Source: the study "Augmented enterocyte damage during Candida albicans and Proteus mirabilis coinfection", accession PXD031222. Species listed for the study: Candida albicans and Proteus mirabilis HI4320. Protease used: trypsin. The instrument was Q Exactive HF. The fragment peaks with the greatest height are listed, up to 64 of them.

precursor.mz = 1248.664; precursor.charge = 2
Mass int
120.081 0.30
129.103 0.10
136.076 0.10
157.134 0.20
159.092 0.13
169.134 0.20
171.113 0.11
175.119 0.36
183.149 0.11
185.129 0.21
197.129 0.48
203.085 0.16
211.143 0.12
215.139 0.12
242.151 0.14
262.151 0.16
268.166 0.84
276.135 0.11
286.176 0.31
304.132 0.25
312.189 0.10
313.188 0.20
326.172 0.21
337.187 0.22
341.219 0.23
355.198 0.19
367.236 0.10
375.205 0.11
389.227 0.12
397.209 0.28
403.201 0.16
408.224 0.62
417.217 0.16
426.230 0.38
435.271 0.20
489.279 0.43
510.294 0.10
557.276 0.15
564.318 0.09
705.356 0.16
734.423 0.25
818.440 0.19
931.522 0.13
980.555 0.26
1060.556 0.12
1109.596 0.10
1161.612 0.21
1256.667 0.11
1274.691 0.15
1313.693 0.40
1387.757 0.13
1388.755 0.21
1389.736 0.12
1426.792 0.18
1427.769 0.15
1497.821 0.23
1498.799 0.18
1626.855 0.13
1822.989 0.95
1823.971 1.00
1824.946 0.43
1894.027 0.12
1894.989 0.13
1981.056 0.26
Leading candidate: LTAMVSAPVEALGFEFVGLEFIR
Match probability: 99%
Not ruled out: none
Calculated monoisotopic mass: 2495.3134 Da
Share of listed intensity explained: 48%
Bond coverage: 17 of 22
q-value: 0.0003
Species: Proteus mirabilis
Observed mass: 2495.313 Da
Fragment annotation: 175.119: y1 +R; 435.271: y3 +FI; 564.318: y4 +E; 734.423: y6 +GL; 980.555: y8 +FV; 1109.596: y9 +E; 1256.667: y10 +F; 1313.693: y11 +G; 1426.792: y12 +L; 1497.821: y13 +A; 1626.855: y14 +E; 1822.989: y16 +PV; 1894.027: y17 +A; 1981.056: y18 +S; 215.139: b2 +LT; 286.176: b3 +A; 417.217: b4 +M; 197.129: b2-H2O; 268.166: b3-H2O; 242.151: int ALG; 304.132: int TAM; 326.172: int PVE; 355.198: int VSAP; 397.209: int APVE; 403.201: int TAMV; 510.294: int PVEAL; 120.081: immonium F